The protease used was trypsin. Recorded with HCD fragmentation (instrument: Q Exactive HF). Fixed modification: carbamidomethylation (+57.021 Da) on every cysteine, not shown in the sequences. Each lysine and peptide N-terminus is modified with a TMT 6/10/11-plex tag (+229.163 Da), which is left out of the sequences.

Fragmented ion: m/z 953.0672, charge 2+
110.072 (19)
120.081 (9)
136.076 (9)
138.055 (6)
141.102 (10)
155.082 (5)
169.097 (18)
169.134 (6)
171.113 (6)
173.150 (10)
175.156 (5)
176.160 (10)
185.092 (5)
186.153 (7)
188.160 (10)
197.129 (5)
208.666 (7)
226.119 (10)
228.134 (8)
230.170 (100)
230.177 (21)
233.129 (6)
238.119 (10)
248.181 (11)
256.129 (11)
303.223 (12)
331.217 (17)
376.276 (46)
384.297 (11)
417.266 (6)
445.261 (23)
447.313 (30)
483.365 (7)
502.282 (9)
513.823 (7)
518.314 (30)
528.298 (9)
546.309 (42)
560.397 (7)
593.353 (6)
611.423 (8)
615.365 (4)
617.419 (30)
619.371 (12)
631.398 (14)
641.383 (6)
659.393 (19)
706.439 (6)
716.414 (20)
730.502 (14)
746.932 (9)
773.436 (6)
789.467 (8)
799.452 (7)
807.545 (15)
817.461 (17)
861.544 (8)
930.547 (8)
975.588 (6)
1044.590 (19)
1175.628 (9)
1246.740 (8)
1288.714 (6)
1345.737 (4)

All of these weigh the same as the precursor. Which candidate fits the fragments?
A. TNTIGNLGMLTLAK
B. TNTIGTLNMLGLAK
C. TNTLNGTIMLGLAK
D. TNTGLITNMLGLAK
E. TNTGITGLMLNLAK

Choose B, TNTIGTLNMLGLAK. The matched b and y ions number 10 for A, 19 for B, 16 for C, 16 for D and 9 for E.

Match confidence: 99%
Marked peaks:
- 230.170: intact tag
- 376.276: y1
- 546.309: b3
- 447.313: y2
- 518.314: a3
- 617.419: y4
- 445.261: b2
- 716.414: b5
- 659.393: b4
- 1044.590: b8
- 817.461: b6
- 331.217: b1
- 631.398: a4
- 730.502: y5
- 303.223: a1
- 528.298: b3-H2O
- 1175.628: b9
- 930.547: b7
- 861.544: y6
- 789.467: a6
- 228.134: int(LN)
- 1246.740: y10
- 560.397: y3
- 799.452: b6-H2O
- 975.588: y7
- 417.266: a2
- 1288.714: b10
- 641.383: b4-H2O
- 171.113: int(IG)
- 1345.737: b11
- 615.365: y10-NH3++